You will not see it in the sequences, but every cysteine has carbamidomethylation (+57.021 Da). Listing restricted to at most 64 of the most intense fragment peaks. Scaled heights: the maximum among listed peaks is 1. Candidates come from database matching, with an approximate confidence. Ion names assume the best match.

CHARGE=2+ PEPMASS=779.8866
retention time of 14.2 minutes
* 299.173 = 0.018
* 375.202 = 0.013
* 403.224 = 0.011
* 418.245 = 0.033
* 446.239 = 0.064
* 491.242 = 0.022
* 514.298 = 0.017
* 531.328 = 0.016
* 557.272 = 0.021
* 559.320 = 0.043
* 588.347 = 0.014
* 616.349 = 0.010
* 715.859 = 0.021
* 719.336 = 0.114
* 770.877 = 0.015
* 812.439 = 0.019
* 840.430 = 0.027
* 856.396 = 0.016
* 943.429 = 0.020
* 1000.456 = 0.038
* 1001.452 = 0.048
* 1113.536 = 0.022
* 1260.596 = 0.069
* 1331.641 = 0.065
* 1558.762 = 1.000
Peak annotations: 491.242 y5, 719.336 y7, 856.396 y8, 943.429 y9, 1000.456 y10, 1113.536 y11, 557.272 y11^2+, 1260.596 y12, 1331.641 y13, 715.859 y14^2+, 299.173 b4, 446.239 b5, 559.320 b6, 616.349 b7, 840.430 b9, 418.245 a5, 531.328 a6, 588.347 a7, 812.439 a9, 770.877 precursor-18^2+, 1558.762 precursor, 375.202 internal GVAF, 1001.452 y10 iso1
Rank 1: AGVAFIGSHPMAGSEK (prob. 0.99)
Modifications: none; Elemental formula: C68H107N19O21S; Precursor error: -1.5 ppm; Bonds covered: 9 of 15; Precursor neutral mass: 1557.759 Da; Order not shown by the fragments: A1-G2, P10-M11, A12-K16

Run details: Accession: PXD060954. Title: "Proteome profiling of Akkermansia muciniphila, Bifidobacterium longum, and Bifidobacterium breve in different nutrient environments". Sample source (organism): Akkermansia muciniphila ATCC BAA-835. Experimental condition: strain: ATCC BAA-835; treatment: monoculture; medium: BHI base medium; material: cell pellet; time: 24 h. Digestion protease: trypsin. What were the spectra measured on? timsTOF Pro.